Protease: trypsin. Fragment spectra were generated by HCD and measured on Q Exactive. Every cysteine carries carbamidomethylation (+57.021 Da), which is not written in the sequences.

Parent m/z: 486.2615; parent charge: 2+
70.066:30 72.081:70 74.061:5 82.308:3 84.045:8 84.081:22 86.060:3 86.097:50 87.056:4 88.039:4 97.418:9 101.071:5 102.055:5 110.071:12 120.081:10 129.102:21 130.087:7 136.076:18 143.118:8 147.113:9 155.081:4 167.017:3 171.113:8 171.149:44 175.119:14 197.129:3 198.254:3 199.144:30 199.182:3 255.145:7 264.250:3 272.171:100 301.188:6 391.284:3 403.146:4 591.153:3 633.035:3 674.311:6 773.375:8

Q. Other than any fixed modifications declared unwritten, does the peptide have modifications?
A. No, nothing to report.

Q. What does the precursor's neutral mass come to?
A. A neutral mass of 970.508 Da follows from (m/z − 1.00728) × 2.

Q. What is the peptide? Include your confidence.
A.
1. VVVATDDPR	95%

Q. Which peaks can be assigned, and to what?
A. {"70.066": "immonium P", "72.081": "immonium V", "74.061": "immonium T", "88.039": "immonium D", "143.118": "VA-CO internal", "171.113": "VA internal", "171.149": "a2", "175.119": "y1", "199.144": "b2", "255.145": "y2-NH3", "272.171": "y2", "403.146": "ATDD internal", "674.311": "y6", "773.375": "y7"}

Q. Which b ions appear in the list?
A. b2.

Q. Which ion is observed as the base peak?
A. For m/z 272.171, the assignment is y2: the last 2 residues (PR), charge 1+.

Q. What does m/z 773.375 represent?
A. The peak at m/z 773.375 is y7: the last 7 residues (VATDDPR), charge 1+.

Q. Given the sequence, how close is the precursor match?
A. The calculated value is m/z 486.2615, and the resulting error is +0.1 ppm.